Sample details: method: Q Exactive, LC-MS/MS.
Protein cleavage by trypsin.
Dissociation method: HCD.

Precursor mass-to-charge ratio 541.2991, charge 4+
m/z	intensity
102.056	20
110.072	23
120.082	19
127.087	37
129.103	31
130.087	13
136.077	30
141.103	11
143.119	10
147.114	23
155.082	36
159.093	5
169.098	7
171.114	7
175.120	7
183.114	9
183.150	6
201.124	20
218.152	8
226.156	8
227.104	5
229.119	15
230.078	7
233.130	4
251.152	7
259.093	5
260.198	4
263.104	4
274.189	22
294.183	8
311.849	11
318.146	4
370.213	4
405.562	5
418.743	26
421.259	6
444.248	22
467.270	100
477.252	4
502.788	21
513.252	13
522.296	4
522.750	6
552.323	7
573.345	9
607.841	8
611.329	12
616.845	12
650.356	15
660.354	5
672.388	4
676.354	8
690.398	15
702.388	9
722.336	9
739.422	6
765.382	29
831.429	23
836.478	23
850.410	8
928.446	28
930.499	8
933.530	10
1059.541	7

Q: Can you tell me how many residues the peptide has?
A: 19 residues in total.

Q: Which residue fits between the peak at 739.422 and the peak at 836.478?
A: A gap of 97.056 fits proline (P), residue mass 97.053.

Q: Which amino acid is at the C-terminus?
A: Arginine, symbol R.

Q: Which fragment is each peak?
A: y1 +R (175.120); y2 +V (274.189); y5 +AHE (611.329); y6 +K (739.422); y6++ (370.213); y7 +P (836.478); y7++ (418.743); y8 +P (933.530); y8++ (467.270); y8+++ (311.849); y9++ +A (502.788); y10++ +V (552.323); y11++ +E (616.845); b2 +KP (226.156); b5 +FSI (573.345); b6 +E (702.388); b7 +E (831.429); b8 +V (930.499); b9 +E (1059.541); y11-H2O++ (607.841); int AP-CO (141.103); int VA-CO (143.119); int AP (169.098); int VA (171.114); int SI-H2O (183.114); int SI (201.124); int EV (229.119); int EE (259.093); int PPKAHE (660.354); imm. E (102.056); imm. H (110.072); imm. F (120.082)

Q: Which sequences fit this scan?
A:
1. KPFSIEEVEVAPPKAHEVR (0.99)

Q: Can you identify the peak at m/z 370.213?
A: The peak at m/z 370.213 is the ion y6++, which here means the last 6 residues (KAHEVR), charge 2+.

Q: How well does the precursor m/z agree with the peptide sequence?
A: The theoretical value, m/z 541.2956, yields a relative error of +6.5 ppm.

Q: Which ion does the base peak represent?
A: That peak, m/z 467.270, is y8++: the last 8 residues (PPKAHEVR), charge 2+.